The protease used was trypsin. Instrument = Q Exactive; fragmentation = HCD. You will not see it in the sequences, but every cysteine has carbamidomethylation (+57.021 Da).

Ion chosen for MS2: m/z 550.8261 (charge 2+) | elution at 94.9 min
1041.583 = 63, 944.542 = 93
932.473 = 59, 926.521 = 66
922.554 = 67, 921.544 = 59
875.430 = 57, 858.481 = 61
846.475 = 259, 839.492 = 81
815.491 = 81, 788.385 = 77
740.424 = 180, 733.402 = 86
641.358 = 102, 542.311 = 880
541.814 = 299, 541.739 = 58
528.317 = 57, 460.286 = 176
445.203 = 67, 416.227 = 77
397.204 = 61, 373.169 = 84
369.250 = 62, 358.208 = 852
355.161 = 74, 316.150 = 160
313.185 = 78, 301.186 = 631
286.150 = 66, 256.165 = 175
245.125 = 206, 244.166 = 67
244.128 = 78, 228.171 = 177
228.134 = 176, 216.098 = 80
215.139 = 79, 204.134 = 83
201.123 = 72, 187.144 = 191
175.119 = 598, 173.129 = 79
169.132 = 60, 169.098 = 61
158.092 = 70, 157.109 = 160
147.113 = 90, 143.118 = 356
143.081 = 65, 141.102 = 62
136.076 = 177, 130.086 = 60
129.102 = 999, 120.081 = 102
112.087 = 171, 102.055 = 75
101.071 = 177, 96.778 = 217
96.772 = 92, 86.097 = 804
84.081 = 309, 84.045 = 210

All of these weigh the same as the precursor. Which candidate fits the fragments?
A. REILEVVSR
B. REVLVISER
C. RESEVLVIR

REILEVVSR, candidate A.

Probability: 99%
Explained peaks: {"542.311": "precursor-NH3²⁺", "86.097": "imm. L/I", "175.119": "y1", "541.814": "precursor-H2O²⁺", "84.045": "imm. E-H2O", "245.125": "y2-NH3", "740.424": "b6", "460.286": "y4", "112.087": "imm. R-NH3", "157.109": "y1-H2O", "641.358": "b5", "944.542": "y8", "839.492": "b7", "815.491": "y7", "102.055": "imm. E", "158.092": "y1-NH3", "286.150": "b2", "926.521": "b8"}